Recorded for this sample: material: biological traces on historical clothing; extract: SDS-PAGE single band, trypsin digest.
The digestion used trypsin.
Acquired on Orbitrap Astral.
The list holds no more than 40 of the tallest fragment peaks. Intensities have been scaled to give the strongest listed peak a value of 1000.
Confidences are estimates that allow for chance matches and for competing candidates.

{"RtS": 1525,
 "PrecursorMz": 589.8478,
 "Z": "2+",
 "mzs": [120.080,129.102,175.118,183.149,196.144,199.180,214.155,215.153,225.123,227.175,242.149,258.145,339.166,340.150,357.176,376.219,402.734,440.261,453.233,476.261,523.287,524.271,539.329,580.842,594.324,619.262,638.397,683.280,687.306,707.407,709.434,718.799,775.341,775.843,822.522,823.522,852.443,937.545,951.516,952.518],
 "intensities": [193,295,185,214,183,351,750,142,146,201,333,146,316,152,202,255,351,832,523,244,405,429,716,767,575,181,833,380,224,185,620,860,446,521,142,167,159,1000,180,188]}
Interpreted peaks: 175.12 y1, 440.26 y4, 539.33 y5, 638.40 y6, 709.43 y7, 822.52 y8, 937.55 y9, 242.15 b2, 357.18 b3, 225.12 b2-NH3, 339.17 b3-H2O, 340.15 b3-NH3, 453.23 b4-NH3, 523.29 b5-H2O, 524.27 b5-NH3, 214.16 a2, 580.84 prec-H2O^2
Matches:
1) QIDLAVVPAPR, probability 0.99
Modified residues: none | Monoisotopic mass: 1177.6819 Da | Precursor mass error: -0.7 ppm | Explained intensity: 56% | Bond coverage: 7 of 10 | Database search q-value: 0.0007 | Neutral mass: 1177.681 Da | Order not fixed by the main ion series: Q1-I2, P8-P10